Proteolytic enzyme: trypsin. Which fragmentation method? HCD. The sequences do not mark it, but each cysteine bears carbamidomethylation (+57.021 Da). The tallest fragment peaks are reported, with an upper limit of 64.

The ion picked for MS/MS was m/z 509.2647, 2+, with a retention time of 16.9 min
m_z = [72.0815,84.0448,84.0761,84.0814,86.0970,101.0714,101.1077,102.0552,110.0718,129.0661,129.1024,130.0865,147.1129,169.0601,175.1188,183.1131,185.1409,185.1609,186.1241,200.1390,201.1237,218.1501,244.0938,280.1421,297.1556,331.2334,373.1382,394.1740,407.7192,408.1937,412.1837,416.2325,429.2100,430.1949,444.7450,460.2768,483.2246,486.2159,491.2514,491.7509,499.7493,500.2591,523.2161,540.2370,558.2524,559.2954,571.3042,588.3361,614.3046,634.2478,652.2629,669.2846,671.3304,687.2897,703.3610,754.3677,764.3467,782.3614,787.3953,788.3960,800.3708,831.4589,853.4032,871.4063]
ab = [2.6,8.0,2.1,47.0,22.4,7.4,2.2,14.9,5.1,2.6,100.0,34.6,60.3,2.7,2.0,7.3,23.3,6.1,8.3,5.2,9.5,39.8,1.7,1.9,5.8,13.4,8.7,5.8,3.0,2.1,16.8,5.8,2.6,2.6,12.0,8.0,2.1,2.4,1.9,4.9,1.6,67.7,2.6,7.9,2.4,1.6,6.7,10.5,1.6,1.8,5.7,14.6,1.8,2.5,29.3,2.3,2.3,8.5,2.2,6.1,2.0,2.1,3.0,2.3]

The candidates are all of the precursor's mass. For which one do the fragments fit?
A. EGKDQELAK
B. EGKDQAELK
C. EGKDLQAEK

EGKDQELAK (A). Matched b and y ions per candidate: 14 for A, 10 for B and 9 for C.

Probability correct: 0.99
Identified fragments: 129.1024: y1-H2O | 500.2591: p-H2O^2 | 147.1129: y1 | 84.0814: immonium K-NH3 | 218.1501: y2 | 130.0865: y1-NH3 | 703.3610: y6 | 86.0970: immonium L/I | 412.1837: b4-H2O | 102.0552: a1 | 669.2846: b6-H2O | 331.2334: y3 | 444.7450: y8^2 | 588.3361: y5 | 201.1237: y2-NH3 | 373.1382: DQE internal | 782.3614: b7-H2O | 186.1241: GK internal | 84.0448: immonium E-H2O | 460.2768: y4 | 540.2370: b5-H2O | 101.0714: immonium Q | 571.3042: y5-NH3 | 416.2325: y7^2 | 297.1556: b3-H2O | 200.1390: y2-H2O | 407.7192: y7-NH3^2 | 853.4032: b8-H2O | 169.0601: b2-H2O | 429.2100: GKDQ internal | 430.1949: b4 | 687.2897: b6 | 486.2159: DQEL internal | 558.2524: b5 | 871.4063: b8 | 101.1077: immonium K | 831.4589: y7 | 800.3708: b7 | 244.0938: DQ internal